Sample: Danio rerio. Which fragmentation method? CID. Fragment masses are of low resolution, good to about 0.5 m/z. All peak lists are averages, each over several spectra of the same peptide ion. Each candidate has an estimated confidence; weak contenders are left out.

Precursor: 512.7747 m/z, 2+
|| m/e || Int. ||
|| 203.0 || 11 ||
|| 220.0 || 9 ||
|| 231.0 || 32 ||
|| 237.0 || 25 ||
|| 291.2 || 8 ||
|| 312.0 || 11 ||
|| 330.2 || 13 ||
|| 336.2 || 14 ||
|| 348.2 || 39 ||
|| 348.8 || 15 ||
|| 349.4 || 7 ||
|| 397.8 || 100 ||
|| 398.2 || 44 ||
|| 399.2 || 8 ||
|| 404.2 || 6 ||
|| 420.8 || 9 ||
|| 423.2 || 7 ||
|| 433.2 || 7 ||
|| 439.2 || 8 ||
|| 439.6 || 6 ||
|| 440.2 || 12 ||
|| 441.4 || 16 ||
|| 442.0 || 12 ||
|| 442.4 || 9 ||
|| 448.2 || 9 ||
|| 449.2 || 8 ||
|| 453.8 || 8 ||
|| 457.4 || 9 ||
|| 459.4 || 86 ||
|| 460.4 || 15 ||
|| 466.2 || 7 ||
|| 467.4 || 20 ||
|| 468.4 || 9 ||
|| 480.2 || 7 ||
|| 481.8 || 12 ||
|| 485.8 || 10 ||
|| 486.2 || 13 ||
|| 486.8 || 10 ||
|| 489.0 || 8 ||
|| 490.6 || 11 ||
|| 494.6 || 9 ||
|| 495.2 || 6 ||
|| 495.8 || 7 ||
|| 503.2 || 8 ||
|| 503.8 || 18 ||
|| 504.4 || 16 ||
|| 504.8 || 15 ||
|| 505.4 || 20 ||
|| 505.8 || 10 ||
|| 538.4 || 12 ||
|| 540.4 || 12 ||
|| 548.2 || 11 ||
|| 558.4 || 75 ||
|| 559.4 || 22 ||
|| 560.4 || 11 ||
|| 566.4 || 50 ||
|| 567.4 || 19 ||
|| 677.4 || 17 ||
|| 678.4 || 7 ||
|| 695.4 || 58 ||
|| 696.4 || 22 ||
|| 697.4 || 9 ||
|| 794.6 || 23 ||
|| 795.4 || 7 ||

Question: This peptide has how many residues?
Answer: The peptide is 10 residues long.

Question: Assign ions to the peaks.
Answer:
231.0: b2
291.2: y3
330.2: b3
348.2: y7++
397.8: y8++
439.2: a4
459.4: y5
460.4: y5 iso1
467.4: b4
503.8: p-H2O++
540.4: y6-H2O
558.4: y6
559.4: y6 iso1
566.4: b5
567.4: b5 iso1
695.4: y7
696.4: y7 iso1
794.6: y8
795.4: y8 iso1

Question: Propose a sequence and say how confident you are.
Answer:
1. TEVHVPAGSK	very strong

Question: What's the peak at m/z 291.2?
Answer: The peak at m/z 291.2 belongs to y3, i.e. the last 3 residues (GSK), charge 1+.